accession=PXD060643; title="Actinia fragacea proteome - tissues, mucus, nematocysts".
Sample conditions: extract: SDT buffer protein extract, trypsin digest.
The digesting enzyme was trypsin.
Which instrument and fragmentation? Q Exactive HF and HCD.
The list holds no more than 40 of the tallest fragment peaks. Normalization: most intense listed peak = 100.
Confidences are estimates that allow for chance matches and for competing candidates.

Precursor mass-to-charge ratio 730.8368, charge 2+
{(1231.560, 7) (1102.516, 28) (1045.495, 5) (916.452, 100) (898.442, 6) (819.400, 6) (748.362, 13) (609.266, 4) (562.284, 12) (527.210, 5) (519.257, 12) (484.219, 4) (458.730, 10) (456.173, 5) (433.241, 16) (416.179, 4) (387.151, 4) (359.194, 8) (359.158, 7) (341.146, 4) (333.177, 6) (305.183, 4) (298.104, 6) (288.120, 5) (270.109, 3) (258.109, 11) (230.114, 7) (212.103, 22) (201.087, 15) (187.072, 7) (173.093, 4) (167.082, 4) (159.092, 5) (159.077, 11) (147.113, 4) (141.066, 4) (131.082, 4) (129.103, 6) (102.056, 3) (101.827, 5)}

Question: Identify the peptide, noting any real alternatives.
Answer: ASAEGEPAWEGAGTK
Assignment confidence: very strong

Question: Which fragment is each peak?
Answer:
916.45  y9
1102.52  y11
212.10  b3-18
433.24  y5
201.09  int. AE
748.36  y7
562.28  y6
159.08  b2
258.11  int. AEG
458.73  y9^2+
359.19  y4-17
359.16  b4
230.11  b3
187.07  int. EG
1231.56  y12
819.40  y8
129.10  y1-18
898.44  y9-18
1045.50  y10
527.21  b6-18
288.12  int. SAE
159.09  immonium W
131.08  a2
387.15  int. AEGE
141.07  b2-18
341.15  b4-18
147.11  y1
173.09  int. AE-28
416.18  b5
305.18  y3
484.22  int. EPAW
270.11  int. SAE-18
102.06  immonium E

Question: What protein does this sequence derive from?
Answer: Gelsolin-like protein 1 isoform X1 (LOC116300252, A0A6P8IE70, Actinia tenebrosa), residues 31 to 45.

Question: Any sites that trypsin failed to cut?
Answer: Missed sites: 0.